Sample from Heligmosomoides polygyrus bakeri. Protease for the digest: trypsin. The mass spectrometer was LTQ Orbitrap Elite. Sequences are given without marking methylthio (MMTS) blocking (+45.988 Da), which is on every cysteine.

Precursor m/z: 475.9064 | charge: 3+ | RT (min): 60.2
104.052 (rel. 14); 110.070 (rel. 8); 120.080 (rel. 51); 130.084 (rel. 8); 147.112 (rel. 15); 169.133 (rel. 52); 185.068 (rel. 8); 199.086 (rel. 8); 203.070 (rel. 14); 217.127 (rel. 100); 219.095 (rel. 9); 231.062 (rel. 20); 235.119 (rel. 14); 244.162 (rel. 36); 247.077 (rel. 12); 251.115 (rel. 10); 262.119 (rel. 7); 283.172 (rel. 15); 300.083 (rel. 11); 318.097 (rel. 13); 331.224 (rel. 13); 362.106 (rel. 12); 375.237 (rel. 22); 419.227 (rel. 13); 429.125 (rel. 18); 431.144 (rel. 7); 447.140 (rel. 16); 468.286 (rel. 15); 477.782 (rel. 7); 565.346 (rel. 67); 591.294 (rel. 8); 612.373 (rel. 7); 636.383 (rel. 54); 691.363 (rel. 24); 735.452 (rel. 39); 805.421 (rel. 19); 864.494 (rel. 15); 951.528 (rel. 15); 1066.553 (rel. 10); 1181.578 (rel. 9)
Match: IMDDSEVAPHLAK
Estimated probability: 0.99
Next best: none in contention
PTMs: none
Chemical formula: C61H100N16O21S
Error: +0.3 ppm
Explained intensity: 32%
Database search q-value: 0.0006
Measured neutral mass: 1424.697 Da
Order not shown by the fragments: I1-M2, P9-A12
Identified fragments: 104.052 [immonium M] | 110.070 [immonium H] | 130.084 [y1-NH3] | 147.112 [y1] | 565.346 [y5] | 591.294 [y11++] | 636.383 [y6] | 735.452 [y7] | 864.494 [y8] | 951.528 [y9] | 1066.553 [y10] | 1181.578 [y11]